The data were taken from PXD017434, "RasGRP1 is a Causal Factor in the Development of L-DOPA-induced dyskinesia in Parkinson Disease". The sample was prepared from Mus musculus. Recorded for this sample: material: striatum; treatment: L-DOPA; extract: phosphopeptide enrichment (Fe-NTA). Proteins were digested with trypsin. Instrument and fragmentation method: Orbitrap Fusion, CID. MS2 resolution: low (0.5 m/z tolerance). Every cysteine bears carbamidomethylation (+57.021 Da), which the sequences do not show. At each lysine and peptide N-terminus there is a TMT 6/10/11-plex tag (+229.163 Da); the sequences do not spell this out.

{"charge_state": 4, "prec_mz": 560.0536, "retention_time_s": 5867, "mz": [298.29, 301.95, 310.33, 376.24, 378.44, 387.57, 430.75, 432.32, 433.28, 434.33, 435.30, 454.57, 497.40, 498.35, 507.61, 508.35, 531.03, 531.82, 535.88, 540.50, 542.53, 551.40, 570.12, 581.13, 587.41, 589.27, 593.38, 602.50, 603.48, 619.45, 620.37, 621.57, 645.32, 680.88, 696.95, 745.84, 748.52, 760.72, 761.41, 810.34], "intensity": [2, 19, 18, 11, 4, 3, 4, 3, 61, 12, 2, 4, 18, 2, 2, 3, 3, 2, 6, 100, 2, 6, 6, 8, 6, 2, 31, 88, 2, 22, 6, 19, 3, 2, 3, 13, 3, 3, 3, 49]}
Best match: HLS(+79.97)KGVEAEEWGK, probability 0.99
Precursor error: -0.4 ppm
Explained intensity: 76%
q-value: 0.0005
Order taken from the database: H1-E7
Annotated peaks:
376.24 y1
433.28 y2
619.45 y3
310.33 y3 2+
748.52 y4
645.32 b7 2+
680.88 b8 2+
745.84 b9 2+
497.40 b9 3+
810.34 b10 2+
540.50 b10 3+
602.50 b11 3+
621.57 b12 3+
434.33 y2 13C
620.37 y3 13C